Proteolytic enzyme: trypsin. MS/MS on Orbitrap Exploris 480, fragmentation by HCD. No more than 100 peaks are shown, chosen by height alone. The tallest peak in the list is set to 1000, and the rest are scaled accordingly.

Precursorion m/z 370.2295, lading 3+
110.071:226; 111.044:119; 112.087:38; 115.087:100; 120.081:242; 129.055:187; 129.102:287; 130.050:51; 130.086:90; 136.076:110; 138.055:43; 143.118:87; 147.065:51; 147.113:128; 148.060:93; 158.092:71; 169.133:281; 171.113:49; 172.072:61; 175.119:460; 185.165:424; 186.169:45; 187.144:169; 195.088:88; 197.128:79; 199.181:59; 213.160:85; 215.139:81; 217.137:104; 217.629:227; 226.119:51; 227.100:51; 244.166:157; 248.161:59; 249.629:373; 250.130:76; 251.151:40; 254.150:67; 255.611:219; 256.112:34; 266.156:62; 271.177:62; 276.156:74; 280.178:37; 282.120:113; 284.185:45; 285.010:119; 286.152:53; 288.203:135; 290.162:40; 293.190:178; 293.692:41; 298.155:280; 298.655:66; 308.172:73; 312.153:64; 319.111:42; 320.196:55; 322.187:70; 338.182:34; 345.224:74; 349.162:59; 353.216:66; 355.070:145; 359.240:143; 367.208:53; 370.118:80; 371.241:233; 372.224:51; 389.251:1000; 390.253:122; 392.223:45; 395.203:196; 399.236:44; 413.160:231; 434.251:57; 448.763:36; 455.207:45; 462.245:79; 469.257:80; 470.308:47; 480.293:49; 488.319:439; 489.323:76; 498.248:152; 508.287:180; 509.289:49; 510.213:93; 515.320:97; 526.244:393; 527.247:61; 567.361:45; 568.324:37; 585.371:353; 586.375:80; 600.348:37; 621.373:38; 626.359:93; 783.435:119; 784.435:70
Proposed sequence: IVIGSHILKE (prob. 90%)
PTMs: none
Elemental formula: C51H89N13O14
Error: +1.3 ppm
Intensity explained: 11%
Neutral mass: 1107.667 Da
Order not shown by the fragments: I1-V2, G4-S5, H6-L8
Peak annotations: [(110.071, "imm(H)"), (130.050, "y1-H2O"), (148.060, "y1"), (185.165, "a2"), (186.169, "a2 iso1"), (213.160, "b2"), (276.156, "y2"), (320.196, "y5^2"), (392.223, "y7^2"), (448.763, "y8^2"), (621.373, "y5-H2O"), (783.435, "y7"), (784.435, "y7 iso1")]
Looks chimeric with: AM[Oxidation]HGLPVTIR/3 at m/z 370.87, with y1 175.119, y2 288.203, y3 389.251, b4 413.160, y4 488.319, b5 526.244, y5 585.371